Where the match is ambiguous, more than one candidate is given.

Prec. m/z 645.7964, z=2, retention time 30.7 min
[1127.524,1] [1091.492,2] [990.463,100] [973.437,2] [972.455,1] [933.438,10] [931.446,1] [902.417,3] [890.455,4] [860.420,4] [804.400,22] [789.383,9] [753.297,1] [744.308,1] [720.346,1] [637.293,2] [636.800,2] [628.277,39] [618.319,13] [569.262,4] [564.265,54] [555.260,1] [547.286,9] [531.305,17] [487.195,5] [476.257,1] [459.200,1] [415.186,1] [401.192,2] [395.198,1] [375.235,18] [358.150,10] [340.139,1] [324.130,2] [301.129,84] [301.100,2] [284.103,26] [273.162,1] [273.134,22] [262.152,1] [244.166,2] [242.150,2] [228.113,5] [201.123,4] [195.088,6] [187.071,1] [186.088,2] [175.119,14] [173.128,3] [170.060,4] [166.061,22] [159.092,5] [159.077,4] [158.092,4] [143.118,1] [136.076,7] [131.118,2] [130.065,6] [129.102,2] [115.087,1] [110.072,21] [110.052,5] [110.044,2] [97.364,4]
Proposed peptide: YHGEWAGDLSR 0.99
Mods: none; Precursor mass error: -0.5 ppm; Backbone bonds with an ion: 9 of 10; Protein match: Glutamate--cysteine ligase (Pden_2845, A1B5Y5); Location: 442-452; Species: Paracoccus denitrificans; Observed mass: 1289.578 Da; Order not fixed by the main ion series: G7-D8
Peak labels: 990.463 is y9, 301.129 is b2, 564.265 is y10^2+, 273.134 is a2, 804.400 is y7, 110.072 is Imm-H, 375.235 is y3, 175.119 is y1, 618.319 is y6, 358.150 is b3, 933.438 is y8, 547.286 is y5, 136.076 is Imm-Y, 195.088 is int(HG), 159.092 is Imm-W, 487.195 is b4, 201.123 is int(LS), 159.077 is int(GE-28), 158.092 is y1-17, 173.128 is int(LS-28), 324.130 is int(HGE), 973.437 is y9-17, 744.308 is b6, 972.455 is y9-18, 262.152 is y2, 555.260 is y10-18^2+, 1127.524 is y10, 459.200 is a4, 340.139 is b3-18, 187.071 is int(GE)

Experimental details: The sample was sourced from Paracoccus denitrificans SD1. Experimental condition: material: cells. The proteins had been digested by trypsin. Instrument and fragmentation method: Orbitrap Exploris 480, HCD.